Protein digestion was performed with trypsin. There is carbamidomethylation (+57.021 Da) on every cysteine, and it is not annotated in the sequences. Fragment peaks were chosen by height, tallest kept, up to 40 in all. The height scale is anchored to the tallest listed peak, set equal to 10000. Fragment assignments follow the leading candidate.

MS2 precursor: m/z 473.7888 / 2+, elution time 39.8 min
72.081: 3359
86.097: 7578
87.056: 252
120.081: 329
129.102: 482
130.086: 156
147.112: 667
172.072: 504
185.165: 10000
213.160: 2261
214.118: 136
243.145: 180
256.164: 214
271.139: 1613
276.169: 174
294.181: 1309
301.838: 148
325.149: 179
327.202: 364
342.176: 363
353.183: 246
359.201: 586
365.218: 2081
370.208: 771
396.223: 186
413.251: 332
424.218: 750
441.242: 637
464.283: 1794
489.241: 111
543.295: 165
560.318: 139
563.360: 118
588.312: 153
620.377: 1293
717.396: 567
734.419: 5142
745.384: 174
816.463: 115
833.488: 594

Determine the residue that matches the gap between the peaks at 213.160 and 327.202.
For a gap of 114.042, the match is asparagine (N), with residue mass 114.043.

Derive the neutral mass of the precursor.
That works out to 945.563 Da: (m/z − 1.00728) × 2.

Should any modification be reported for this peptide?
No modification to report.

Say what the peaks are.
  147.112 y1+ +K
  294.181 y2+ +F
  365.218 y3+ +A
  464.283 y4+ +V
  563.360 y5+ +V
  620.377 y6+ +G
  734.419 y7+ +N
  833.488 y8+ +V
  213.160 b2+ +LV
  327.202 b3+ +N
  129.102 y1-H2O+
  130.086 y1-NH3+
  276.169 y2-H2O+
  717.396 y7-NH3+
  359.201 y7-NH3++
  816.463 y8-NH3+
  185.165 a2+
  172.072 internal NG
  214.118 internal VN
  256.164 internal GVV
  271.139 internal VNG
  370.208 internal VNGV
  72.081 immonium V
  86.097 immonium L/I
  87.056 immonium N
  120.081 immonium F

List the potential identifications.
LVNGVVAFK
Estimated probability: 0.99

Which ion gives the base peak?
The identity of the m/z 185.165 peak is a2+: the first 2 residues (LV), charge 1+, minus CO.

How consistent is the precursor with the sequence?
The mass error is -1.8 ppm, as the calculated m/z is 473.7897.

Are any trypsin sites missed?
It has none.